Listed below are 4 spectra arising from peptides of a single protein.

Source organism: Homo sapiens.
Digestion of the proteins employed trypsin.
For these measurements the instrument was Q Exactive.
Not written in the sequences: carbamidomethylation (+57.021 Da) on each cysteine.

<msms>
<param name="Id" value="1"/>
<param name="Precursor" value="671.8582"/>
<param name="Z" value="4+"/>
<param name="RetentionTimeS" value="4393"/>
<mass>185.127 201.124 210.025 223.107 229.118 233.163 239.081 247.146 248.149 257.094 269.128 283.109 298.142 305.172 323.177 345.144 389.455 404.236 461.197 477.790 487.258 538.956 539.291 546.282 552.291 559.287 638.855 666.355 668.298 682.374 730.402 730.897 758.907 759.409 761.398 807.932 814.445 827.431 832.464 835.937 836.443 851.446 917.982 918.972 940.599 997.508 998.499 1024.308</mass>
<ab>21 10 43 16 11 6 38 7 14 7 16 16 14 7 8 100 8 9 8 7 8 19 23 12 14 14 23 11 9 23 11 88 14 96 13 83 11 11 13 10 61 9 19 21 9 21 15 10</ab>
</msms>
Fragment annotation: y1+ +R[Label:13C(6)15N(4)] 185.127 | y4+ +TSW 559.287 | y8+ 997.508 | y10++ +LR[Label:13C(6)15N(4)] 638.855 | y11++ +S 682.374 | y12++ +P 730.897 | y13++ +G 759.409 | y14++ +P 807.932 | y14+++ 538.956 | y15++ +G 836.443 | y16++ +Y 917.982 | b3+ +EK[Label:13C(6)15N(2)]G 323.177 | b15++ 761.398 | y15-H2O++ 827.431 | b2-H2O+ 248.149 | b3-H2O+ 305.172 | b4-H2O+ 404.236 | b8-H2O+ 832.464 | b16-NH3++ 835.937 | internal LS 201.124 | internal LD 229.118 | y14+++ 13C 539.291
Putative peptide: EK[Label:13C(6)15N(2)]GVLDLSYGPGPSLR[Label:13C(6)15N(4)]PQNVTSWR[Label:13C(6)15N(4)]
Probability correct: 99%

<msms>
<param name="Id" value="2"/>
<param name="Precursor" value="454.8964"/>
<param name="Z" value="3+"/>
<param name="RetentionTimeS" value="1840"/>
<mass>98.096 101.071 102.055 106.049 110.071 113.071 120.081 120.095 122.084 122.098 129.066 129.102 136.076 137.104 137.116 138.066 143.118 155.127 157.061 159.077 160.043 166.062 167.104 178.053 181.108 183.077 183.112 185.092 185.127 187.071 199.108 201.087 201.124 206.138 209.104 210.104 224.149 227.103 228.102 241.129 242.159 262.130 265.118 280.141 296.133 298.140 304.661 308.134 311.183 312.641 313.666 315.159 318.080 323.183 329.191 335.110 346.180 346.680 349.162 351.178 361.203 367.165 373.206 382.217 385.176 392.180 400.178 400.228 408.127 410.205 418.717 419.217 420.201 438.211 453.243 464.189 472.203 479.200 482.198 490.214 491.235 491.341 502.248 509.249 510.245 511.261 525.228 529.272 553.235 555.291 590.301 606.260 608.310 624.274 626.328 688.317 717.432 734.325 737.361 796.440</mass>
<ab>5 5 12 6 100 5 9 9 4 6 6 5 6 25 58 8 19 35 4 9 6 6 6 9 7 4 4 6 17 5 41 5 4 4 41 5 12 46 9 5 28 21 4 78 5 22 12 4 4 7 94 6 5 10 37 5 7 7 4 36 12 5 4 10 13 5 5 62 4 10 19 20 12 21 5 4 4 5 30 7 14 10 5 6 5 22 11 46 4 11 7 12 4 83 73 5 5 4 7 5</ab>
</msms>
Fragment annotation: y1+ +K[Label:13C(6)15N(2)] 155.127 | y2+ +S 242.159 | y3+ +S 329.191 | y4+ +A 400.228 | y5+ +E 529.272 | y6+ +P 626.328 | y6++ 313.666 | b3+ +AAH 280.141 | b4+ +A 351.178 | b5+ +S 438.211 | b6+ +A 509.249 | b7+ +D 624.274 | b7++ 312.641 | b8+ +L 737.361 | y1-H2O+ 137.116 | y2-H2O+ 224.149 | y2-NH3++ 113.071 | y3-H2O+ 311.183 | y4-H2O+ 382.217 | y5-H2O+ 511.261 | y6-H2O+ 608.310 | y6-H2O++ 304.661 | y7-H2O++ 361.203 | y8-H2O++ 418.717 | b3-H2O+ 262.130 | b5-H2O+ 420.201 | b6-H2O+ 491.235 | b7-H2O+ 606.260 | a4+ 323.183 | internal AS 159.077 | internal AH-CO 181.108 | internal EA-H2O 183.077 | internal AD 187.071 | internal PE-CO 199.108 | internal EA 201.087 | internal AH 209.104 | internal PE 227.103 | internal HAS 296.133 | internal PEA 298.140 | internal PEAS 385.176 | internal PEASS 472.203 | E immonium 102.055 | H immonium 110.071 | y8-H2O++ 13C 419.217
Putative peptide: AAHASADLPEASSK[Label:13C(6)15N(2)]
Probability correct: 99%

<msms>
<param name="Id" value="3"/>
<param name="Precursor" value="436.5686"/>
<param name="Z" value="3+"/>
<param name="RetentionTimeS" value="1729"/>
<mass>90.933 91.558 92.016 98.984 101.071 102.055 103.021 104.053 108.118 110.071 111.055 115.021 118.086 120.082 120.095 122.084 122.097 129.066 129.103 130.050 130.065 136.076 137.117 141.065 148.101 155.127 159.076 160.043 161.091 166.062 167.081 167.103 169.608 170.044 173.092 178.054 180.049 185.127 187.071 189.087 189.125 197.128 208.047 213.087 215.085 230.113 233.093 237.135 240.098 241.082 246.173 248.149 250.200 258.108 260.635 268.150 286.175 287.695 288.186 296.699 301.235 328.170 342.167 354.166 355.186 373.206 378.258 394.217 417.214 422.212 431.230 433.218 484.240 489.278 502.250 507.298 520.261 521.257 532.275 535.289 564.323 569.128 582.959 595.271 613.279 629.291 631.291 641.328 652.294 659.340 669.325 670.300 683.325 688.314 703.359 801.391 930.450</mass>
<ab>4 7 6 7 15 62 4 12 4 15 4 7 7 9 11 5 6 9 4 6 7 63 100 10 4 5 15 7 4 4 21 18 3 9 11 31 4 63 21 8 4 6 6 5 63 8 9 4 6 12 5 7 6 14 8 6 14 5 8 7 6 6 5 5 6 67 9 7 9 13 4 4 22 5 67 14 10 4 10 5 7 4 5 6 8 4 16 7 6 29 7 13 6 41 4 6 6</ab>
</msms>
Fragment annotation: y1+ +R[Label:13C(6)15N(4)] 185.127 | y2+ +T 286.175 | y3+ +S 373.206 | y4+ +E 502.250 | y5+ +E 631.291 | y6+ +G 688.314 | y7+ +L 801.391 | y8+ +E 930.450 | b2+ +IK[Label:13C(6)15N(2)] 250.200 | b3+ +Q 378.258 | b4+ +E 507.298 | y4-H2O+ 484.240 | y5-H2O+ 613.279 | y6-H2O+ 670.300 | internal K[Label:13C(6)15N(2)]QE 394.217 | Q immonium 101.071 | E immonium 102.055
Putative peptide: IK[Label:13C(6)15N(2)]QELGEESTR[Label:13C(6)15N(4)]
Probability correct: 99%

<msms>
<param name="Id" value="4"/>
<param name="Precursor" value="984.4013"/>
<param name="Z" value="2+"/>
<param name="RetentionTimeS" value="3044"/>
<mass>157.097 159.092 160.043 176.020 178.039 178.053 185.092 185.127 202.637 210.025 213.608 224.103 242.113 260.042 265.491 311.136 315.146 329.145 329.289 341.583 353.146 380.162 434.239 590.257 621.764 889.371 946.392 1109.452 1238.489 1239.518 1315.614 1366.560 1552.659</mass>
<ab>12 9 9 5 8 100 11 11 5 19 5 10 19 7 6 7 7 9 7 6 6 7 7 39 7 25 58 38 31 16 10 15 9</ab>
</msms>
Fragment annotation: y1+ +R[Label:13C(6)15N(4)] 185.127 | y5+ 590.257 | y8+ +PSD 889.371 | y9+ +G 946.392 | y10+ +Y 1109.452 | y11+ +E 1238.489 | y12+ +Q 1366.560 | b2+ +SP 185.092 | b3+ +G 242.113 | b4+ +S 329.145 | b3-H2O+ 224.103 | b4-H2O+ 311.136 | a2+ 157.097 | internal WQ 315.146 | W immonium 159.092
Putative peptide: SPGSSWQEYGPSDTCGSR[Label:13C(6)15N(4)]
Probability correct: 90%

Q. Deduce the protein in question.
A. Protein PRRC2B (PRRC2B, Q5JSZ5).